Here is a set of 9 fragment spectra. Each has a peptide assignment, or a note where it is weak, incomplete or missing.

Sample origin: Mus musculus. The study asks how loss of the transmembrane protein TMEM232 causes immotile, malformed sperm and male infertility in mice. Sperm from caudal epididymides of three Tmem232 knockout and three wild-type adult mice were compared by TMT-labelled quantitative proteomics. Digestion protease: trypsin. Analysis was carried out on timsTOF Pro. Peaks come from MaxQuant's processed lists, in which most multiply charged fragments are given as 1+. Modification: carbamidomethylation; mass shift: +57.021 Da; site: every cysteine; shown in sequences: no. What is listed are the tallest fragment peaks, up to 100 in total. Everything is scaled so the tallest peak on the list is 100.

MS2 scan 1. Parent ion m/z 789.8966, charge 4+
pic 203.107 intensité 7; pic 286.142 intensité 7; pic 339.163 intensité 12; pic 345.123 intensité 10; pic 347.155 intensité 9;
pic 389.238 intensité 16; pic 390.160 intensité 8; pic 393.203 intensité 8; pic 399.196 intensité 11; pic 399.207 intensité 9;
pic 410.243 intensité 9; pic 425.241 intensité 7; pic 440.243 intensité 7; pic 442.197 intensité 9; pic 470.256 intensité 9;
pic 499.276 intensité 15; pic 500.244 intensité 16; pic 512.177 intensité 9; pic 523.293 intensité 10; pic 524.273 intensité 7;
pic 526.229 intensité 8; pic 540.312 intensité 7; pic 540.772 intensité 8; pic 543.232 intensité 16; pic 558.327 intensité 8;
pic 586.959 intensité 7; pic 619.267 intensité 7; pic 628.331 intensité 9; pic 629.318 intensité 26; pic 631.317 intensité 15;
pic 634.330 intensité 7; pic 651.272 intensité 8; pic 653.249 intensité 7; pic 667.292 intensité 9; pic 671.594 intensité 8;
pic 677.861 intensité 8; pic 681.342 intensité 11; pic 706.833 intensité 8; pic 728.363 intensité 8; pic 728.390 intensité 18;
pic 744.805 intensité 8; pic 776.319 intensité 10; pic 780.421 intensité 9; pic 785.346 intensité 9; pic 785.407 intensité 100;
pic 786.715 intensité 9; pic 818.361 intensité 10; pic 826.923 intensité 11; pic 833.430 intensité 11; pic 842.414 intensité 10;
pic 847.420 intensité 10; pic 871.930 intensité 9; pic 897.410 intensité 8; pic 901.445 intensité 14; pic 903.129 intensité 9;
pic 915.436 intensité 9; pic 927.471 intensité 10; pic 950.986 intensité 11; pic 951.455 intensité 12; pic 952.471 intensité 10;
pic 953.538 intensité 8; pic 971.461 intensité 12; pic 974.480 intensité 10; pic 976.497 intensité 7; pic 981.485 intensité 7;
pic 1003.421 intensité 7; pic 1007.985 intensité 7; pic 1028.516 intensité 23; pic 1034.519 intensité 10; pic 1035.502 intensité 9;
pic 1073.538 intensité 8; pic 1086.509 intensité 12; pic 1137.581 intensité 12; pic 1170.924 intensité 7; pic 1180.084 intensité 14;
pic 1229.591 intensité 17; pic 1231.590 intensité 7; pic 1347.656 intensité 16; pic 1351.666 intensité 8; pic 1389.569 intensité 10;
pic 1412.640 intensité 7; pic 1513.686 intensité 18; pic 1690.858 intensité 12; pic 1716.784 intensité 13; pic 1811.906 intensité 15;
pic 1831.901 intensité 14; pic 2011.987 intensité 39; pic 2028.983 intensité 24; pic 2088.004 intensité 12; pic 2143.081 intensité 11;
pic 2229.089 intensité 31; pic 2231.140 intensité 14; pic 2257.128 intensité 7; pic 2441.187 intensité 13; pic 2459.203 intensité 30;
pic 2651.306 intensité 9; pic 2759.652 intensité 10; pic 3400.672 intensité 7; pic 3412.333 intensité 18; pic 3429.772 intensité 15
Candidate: VNQIGSVTESLQACKLAQSNGWGVMVSHR (tentative, 55%) / VNQIGSVTESIQACKLAQSNGWGVMVSHR (doubtful, 35%)
These differ only by I and L, which have the same mass.
Assigned peaks (top candidate): y7(2+) 393.203; y3 399.207; y5 629.318; y6 728.390; y7 785.407; y21(3+) 786.715; y15-NH3(2+) 826.923; y25(3+) 901.445; y16(2+) 915.436; y9 1028.516; y11 1229.591; y25(2+) 1351.666; y16-H2O 1811.906; y18-NH3 2011.987; y18 2028.983; y20 2229.089; y22-H2O 2441.187; y22 2459.203

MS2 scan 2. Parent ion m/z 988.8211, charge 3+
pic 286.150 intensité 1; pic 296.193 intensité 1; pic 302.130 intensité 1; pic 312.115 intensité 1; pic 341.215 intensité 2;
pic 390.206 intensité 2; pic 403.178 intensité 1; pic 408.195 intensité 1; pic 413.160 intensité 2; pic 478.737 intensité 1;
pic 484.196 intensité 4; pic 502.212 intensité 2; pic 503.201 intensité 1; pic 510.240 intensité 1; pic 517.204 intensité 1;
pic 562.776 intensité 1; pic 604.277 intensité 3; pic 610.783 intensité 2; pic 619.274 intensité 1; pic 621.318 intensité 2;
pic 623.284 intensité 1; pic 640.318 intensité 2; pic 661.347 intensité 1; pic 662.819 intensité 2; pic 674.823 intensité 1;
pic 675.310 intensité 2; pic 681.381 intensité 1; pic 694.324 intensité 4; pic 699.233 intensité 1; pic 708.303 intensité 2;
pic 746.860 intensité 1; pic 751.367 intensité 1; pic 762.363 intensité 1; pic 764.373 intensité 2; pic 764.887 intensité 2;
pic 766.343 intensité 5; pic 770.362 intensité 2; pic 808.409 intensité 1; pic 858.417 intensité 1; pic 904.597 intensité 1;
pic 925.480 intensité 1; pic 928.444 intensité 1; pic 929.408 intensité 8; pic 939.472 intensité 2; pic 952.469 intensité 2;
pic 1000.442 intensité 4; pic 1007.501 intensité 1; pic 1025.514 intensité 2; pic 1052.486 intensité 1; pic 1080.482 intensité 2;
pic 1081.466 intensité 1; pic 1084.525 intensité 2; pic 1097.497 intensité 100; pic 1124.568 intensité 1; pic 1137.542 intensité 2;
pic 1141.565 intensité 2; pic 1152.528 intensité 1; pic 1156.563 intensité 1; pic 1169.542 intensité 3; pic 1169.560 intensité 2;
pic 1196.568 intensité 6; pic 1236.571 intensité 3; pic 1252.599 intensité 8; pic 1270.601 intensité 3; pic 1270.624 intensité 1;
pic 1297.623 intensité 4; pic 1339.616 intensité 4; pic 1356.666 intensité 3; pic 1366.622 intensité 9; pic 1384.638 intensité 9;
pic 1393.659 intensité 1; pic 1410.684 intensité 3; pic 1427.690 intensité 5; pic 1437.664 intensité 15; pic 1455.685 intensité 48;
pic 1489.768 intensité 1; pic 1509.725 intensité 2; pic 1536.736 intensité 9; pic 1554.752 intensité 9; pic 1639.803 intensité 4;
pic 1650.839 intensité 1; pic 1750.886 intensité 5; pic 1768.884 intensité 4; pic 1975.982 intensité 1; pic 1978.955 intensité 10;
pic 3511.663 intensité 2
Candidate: ETAEAFLGHNVTNAVITVPAYFNDSQR (confident, 99%)
Formula: C131H198N36O43
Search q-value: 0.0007
Assigned peaks: y2-NH3 286.150; b3 302.130; y3 390.206; GHNV internal 408.195; b4-H2O 413.160; b5-H2O 484.196; b5 502.212; y5 619.274; y11-H2O(2+) 640.318; y13-NH3(2+) 746.860; b7 762.363; y6 766.343; b18-H2O(2+) 925.480; y7 929.408; y17-NH3(2+) 939.472; y8 1000.442; b10-H2O 1052.486; y9-NH3 1080.482; y9 1097.497; a11 1141.565; b11-NH3 1152.528; b11 1169.560; y10 1196.568; b12-H2O 1252.599; b12 1270.601; y11 1297.623; b13-H2O 1366.622; b13 1384.638; y12-NH3 1393.659; y12 1410.684; a14 1427.690; b14-H2O 1437.664; b14 1455.685; b15-H2O 1536.736; b15 1554.752; b16-NH3 1650.839; b17-H2O 1750.886; b17 1768.884

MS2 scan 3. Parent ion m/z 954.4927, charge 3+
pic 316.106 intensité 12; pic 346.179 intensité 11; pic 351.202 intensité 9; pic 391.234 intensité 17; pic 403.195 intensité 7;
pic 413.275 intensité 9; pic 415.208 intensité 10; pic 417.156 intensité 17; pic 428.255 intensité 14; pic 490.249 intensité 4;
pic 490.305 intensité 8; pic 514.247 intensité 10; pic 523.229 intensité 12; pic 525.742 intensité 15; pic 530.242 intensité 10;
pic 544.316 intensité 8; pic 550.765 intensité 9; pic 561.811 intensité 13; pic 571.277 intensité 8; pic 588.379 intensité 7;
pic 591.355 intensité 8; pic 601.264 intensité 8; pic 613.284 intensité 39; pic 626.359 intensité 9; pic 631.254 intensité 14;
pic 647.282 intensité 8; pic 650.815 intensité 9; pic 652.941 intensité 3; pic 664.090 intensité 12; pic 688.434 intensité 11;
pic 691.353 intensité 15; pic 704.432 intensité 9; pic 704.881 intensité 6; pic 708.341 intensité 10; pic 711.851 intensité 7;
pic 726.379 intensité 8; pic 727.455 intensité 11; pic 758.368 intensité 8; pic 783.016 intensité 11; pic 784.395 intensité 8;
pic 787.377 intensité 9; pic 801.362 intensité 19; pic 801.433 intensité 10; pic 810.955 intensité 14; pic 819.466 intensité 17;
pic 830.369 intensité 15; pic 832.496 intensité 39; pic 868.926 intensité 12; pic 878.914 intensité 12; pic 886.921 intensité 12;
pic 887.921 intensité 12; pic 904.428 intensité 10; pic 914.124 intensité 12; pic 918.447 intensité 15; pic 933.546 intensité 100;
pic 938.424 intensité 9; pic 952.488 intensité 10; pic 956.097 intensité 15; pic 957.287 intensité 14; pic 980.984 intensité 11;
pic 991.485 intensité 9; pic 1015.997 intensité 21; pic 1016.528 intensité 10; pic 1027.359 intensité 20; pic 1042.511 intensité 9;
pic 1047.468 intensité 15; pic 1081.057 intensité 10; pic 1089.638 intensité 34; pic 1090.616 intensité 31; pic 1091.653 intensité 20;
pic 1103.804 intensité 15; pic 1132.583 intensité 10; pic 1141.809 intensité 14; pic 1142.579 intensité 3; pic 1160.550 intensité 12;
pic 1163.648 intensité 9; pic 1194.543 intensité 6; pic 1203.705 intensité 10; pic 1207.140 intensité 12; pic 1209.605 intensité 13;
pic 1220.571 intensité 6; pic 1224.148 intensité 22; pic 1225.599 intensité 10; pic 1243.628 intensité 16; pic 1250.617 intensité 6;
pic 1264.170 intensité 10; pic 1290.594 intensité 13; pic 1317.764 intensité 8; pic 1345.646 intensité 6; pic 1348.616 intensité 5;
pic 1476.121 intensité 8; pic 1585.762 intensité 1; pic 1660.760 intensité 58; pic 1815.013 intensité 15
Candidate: M[Oxidation]VVASDKDGQPVTAEDLGVTGALTVLMK (fairly confident, 90%)
Formula: C122H209N31O43S2
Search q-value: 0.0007
Protein match: Monofunctional C1-tetrahydrofolate synthase, mitochondrial (Mthfd1l, Q3V3R1)
Organism: Mus musculus
Assigned peaks: b3 346.179; y3 391.234; y4 490.305; y5 591.355; b6-H2O 601.264; PVTAED internal 613.284; y6 704.432; b14(2+) 708.341; y16-NH3(2+) 801.433; b16(2+) 830.369; y8 832.496; b17(2+) 886.921; y9 933.546; b10 1047.468; y11 1089.638; b12-H2O 1225.599; y13 1317.764; y18 1815.013

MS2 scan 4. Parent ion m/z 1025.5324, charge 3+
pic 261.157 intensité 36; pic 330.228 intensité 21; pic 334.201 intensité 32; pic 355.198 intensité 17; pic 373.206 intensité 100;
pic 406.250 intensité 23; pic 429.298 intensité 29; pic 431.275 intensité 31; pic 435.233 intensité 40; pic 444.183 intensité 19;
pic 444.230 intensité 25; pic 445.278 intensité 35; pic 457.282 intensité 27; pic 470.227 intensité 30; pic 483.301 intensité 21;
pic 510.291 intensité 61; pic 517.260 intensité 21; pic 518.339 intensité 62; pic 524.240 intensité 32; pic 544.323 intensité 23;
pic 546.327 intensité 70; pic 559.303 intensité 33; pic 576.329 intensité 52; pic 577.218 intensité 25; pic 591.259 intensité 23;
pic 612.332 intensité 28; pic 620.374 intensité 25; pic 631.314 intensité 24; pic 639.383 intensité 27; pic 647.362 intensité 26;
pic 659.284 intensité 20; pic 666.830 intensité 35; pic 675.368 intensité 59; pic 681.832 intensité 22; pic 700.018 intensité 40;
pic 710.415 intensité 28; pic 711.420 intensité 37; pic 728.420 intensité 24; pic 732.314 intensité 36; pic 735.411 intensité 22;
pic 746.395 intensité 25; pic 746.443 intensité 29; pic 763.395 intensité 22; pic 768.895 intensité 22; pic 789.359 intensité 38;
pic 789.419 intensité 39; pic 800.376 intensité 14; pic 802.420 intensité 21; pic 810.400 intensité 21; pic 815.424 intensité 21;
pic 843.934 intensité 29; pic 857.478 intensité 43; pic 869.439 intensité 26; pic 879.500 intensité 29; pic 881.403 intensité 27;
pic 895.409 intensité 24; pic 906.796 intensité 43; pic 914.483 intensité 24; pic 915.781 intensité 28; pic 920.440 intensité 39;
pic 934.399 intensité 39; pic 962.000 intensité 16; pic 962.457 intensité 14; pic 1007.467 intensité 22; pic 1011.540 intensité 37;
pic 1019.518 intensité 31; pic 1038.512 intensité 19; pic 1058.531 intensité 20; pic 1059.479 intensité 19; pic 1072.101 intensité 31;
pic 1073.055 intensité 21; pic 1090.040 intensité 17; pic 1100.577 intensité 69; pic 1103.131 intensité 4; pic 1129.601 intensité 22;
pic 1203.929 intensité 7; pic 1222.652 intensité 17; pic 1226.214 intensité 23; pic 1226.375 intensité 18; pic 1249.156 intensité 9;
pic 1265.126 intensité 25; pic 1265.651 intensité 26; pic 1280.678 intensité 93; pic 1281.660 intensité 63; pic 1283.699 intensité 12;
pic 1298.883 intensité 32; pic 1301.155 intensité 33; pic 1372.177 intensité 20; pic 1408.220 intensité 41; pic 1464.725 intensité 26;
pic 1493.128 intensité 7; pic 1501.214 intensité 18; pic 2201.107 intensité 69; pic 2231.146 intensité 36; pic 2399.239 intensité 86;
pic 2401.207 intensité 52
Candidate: LFTLAESLGGYESLAELPAIMTHASVPEK (fairly confident, 90%)
Formula: C139H220N32O44S
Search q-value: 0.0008
Protein match: Cystathionine gamma-lyase (Cth, Q8VCN5)
Organism: Mus musculus
Assigned peaks: b2 261.157; y3-H2O 355.198; y3 373.206; b4-H2O 457.282; b5 546.327; y5 559.303; y6-H2O 612.332; b6 675.368; b8-H2O 857.478; b9-H2O 914.483; y18(2+) 962.000; p-H2O(3+) 1019.518; y24(2+) 1265.126; y12 1280.678; b12 1281.660; b28(2+) 1464.725

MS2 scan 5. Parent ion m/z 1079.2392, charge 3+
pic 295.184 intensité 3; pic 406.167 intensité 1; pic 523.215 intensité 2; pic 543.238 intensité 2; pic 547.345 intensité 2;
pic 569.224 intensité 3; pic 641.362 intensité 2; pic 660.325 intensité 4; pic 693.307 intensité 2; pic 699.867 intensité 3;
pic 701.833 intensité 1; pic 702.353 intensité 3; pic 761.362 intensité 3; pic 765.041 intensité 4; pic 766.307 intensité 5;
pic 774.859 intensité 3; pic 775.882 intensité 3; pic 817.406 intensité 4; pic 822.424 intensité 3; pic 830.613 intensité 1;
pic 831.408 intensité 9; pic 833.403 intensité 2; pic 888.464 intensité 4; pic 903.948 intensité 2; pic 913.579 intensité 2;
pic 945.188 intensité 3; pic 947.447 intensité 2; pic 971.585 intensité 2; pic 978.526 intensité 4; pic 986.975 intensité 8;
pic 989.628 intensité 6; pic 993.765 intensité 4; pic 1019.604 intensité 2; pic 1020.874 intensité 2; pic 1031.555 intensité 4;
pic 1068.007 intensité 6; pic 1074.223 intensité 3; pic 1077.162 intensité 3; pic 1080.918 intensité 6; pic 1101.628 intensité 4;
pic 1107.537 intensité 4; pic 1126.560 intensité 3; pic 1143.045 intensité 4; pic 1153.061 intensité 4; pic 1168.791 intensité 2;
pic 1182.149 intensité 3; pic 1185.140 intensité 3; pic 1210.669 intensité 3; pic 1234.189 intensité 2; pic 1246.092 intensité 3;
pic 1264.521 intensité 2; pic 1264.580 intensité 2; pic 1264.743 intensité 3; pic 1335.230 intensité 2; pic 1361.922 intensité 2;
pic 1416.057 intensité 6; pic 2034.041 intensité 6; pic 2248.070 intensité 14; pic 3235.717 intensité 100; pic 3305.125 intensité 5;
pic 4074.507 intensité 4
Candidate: NFGSYVTHETKHFIYFYLGQVAILLFK (fairly confident, 90%)
Formula: C159H227N35O38
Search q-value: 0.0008
Assigned peaks: b4 406.167; b5 569.224; b13(2+) 774.859; b14(2+) 831.408; b15-H2O(2+) 903.948; y9-NH3 971.585; b17(2+) 1068.007; b19(2+) 1153.061; y20(2+) 1234.189; b11 1264.580; y11 1264.743; b18 2248.070

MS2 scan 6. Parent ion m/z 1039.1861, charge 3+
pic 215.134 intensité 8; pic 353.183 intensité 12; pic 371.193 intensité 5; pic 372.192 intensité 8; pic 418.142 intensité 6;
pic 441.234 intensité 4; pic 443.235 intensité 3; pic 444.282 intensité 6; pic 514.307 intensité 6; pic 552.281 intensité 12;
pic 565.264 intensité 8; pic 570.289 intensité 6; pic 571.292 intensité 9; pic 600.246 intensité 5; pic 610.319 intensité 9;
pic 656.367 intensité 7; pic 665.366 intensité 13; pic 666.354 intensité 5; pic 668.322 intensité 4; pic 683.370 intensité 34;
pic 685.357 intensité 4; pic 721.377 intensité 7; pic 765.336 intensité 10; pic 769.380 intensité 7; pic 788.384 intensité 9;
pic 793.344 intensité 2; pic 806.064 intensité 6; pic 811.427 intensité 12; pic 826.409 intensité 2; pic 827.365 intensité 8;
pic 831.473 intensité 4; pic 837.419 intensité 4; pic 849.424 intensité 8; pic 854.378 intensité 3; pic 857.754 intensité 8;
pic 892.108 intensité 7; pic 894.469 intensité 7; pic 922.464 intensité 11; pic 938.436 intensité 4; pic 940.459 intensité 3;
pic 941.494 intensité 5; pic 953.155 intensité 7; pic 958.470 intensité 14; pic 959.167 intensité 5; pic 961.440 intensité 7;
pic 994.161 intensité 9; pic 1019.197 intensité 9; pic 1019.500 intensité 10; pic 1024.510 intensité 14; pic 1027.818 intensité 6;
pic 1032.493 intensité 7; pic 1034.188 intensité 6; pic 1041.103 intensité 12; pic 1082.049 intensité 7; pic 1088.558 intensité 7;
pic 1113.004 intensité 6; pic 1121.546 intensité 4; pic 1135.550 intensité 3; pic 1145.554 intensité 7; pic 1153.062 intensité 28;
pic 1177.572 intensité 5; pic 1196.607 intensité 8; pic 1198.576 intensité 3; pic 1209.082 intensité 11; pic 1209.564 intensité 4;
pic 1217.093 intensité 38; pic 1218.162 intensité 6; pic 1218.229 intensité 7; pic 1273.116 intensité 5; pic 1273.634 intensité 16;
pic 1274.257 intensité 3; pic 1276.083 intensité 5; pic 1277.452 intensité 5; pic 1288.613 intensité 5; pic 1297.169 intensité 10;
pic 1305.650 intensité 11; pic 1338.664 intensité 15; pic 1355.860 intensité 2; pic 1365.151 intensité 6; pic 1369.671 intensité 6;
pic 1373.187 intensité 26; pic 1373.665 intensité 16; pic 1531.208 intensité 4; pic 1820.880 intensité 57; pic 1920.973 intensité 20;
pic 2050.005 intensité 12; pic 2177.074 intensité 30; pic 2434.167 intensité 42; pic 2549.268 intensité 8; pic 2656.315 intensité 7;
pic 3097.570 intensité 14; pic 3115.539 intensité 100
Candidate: ELQAQLQEQQVQVEMDM[Oxidation]SKPDLTAALR (tentative, 55%) / ELQAQLQEQQVQVEM[Oxidation]DMSKPDLTAALR (doubtful, 35%)
The peaks do not settle the modification site.
Protein match: Desmin (Des, P31001)
Organism: Mus musculus
Assigned peaks (top candidate): b3-H2O 353.183; b3 371.193; y5-NH3 514.307; b5-H2O 552.281; b5 570.289; b6-H2O 665.366; b6-NH3 666.354; b6 683.370; y14-H2O(2+) 788.384; b7 811.427; b8-H2O 922.464; b8 940.459; y25(3+) 958.470; y18(2+) 1024.510; y19(2+) 1088.558; b19-H2O(2+) 1121.546; y20(2+) 1153.062; b10 1196.607; y21(2+) 1217.093; y22(2+) 1273.634; y24(2+) 1373.187; y16 1820.880; y23-H2O 2656.315; p 3115.539

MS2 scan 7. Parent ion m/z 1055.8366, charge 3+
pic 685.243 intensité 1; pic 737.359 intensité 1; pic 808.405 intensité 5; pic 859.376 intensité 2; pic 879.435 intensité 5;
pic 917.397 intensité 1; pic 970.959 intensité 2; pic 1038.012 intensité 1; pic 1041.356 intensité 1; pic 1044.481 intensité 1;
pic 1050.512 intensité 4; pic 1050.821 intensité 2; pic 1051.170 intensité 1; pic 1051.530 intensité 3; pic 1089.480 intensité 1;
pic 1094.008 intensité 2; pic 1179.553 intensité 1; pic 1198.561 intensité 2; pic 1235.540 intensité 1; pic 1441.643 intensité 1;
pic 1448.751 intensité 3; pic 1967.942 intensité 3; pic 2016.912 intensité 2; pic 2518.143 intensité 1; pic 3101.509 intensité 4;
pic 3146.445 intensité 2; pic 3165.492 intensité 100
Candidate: DIKEKLCYVALDFENEM[Oxidation]ATAASSSSLEK (fairly confident, 90%)
Formula: C135H217N33O50S2
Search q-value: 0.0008
Assigned peaks: y7 737.359; y8 808.405; y16(2+) 859.376; y9 879.435; b8 1050.512; y11 1051.530; b20(2+) 1179.553; y12 1198.561; y14 1441.643; b12 1448.751; b16 1967.942; y19 2016.912; p 3165.492

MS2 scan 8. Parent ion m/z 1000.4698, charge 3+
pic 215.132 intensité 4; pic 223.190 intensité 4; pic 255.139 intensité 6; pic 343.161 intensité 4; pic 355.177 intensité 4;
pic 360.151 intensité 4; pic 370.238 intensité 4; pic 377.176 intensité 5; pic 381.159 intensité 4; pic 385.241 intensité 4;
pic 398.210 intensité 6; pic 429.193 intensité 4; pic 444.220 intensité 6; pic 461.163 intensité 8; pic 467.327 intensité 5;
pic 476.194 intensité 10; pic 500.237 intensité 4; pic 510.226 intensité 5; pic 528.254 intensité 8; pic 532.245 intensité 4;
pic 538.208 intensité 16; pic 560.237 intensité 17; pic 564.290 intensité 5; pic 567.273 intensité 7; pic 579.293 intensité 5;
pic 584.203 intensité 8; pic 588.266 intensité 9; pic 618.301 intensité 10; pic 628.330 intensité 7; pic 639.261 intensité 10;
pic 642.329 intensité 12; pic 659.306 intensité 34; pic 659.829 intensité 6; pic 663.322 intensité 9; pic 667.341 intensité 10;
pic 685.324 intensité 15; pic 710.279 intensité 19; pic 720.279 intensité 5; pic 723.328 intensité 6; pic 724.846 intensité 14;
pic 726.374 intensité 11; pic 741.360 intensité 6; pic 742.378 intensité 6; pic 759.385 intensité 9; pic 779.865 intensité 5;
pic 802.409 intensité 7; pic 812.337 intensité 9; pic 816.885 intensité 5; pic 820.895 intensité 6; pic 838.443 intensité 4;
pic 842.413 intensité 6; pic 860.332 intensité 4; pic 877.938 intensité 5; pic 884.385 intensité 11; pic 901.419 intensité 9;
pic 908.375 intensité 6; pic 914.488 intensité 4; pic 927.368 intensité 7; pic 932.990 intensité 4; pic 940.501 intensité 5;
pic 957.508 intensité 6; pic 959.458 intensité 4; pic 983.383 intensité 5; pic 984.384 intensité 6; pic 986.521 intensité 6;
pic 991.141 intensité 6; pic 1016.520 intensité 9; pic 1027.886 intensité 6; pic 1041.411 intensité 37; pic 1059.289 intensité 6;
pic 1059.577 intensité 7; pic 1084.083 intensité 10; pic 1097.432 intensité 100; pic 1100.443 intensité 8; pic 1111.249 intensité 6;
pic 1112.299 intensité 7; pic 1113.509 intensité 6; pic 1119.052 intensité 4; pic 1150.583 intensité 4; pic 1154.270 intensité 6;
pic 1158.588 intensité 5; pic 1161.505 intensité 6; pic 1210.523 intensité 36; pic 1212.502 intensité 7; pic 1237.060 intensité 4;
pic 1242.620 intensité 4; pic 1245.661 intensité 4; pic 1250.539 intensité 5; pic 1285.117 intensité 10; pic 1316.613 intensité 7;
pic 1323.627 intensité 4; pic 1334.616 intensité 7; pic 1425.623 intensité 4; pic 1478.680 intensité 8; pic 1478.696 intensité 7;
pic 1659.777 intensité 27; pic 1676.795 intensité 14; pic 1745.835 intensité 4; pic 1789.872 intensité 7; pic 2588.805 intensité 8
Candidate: ALMDEVVKATSNGCVTIIGGGDTATCCAK (fairly confident, 90%)
Formula: C121H207N35O45S4
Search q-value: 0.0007
Protein match: Phosphoglycerate kinase 2 (Pgk2, P09041)
Organism: Mus musculus
Assigned peaks: TSNG internal 360.151; TIIG internal 385.241; a5 532.245; y4 538.208; b5 560.237; b11-H2O(2+) 564.290; y5 639.261; b6 659.306; b15-NH3(2+) 779.865; y8-H2O 908.375; b9 957.508; y9 983.383; y9 isotope 984.384; y11 1097.432; y12 1210.523; b12-NH3 1242.620; y25(2+) 1285.117; y13 1323.627; b16-NH3 1659.777; b16 1676.795; b17 1789.872

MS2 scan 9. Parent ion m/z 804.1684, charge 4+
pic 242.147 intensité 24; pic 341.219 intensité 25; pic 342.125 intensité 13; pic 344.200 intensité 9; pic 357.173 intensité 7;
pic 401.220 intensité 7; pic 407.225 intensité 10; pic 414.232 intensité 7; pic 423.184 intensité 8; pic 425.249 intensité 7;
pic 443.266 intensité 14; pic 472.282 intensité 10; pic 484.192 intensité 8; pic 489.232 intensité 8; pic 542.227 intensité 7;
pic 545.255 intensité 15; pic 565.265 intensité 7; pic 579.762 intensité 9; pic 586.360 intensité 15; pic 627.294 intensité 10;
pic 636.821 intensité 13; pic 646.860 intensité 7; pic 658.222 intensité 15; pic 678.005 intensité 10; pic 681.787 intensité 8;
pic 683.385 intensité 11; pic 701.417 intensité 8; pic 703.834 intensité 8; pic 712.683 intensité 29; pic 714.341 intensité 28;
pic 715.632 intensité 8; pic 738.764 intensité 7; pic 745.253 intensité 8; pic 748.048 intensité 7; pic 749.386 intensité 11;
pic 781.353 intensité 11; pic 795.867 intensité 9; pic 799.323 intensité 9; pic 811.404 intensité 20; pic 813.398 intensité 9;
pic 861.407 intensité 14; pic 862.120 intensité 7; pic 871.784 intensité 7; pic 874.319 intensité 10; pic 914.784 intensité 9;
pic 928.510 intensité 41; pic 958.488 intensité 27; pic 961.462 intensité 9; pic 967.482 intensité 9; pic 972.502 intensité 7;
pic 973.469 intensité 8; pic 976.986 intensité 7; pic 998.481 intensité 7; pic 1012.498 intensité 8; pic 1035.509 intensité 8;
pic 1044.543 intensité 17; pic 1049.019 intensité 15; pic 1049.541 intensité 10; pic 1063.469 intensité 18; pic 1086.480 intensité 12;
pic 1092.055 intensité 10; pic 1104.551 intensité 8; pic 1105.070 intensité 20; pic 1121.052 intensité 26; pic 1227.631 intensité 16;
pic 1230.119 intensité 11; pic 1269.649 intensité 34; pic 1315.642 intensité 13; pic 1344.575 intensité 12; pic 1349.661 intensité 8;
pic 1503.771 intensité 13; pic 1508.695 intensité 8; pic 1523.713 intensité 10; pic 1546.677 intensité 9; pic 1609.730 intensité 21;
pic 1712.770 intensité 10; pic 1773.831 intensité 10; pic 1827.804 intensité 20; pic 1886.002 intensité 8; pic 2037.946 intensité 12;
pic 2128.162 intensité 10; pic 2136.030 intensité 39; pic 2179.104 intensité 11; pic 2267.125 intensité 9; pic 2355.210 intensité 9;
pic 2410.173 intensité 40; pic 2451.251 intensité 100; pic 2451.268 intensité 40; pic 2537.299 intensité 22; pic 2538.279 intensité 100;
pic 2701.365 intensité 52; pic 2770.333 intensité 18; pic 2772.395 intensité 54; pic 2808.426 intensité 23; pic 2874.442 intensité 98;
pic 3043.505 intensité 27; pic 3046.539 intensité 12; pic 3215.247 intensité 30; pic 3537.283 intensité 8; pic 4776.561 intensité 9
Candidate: GIAVTAYSPLGSPDRPYAKPEDPVVM[Oxidation]EIPK (fairly confident, 90%)
Formula: C145H229N35O45S
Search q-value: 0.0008
Protein match: Aldo-keto reductase family 1 member B7 (Akr1b7, P21300)
Organism: Mus musculus
Assigned peaks: b3 242.147; b4 341.219; y7-H2O(2+) 407.225; TAYS internal 423.184; y8 928.510; y26(3+) 958.488; y18(2+) 1049.019; y20(2+) 1121.052; y11 1269.649; y22 2451.251; y23 2538.279; y24 2701.365; y25 2772.395; y28 3043.505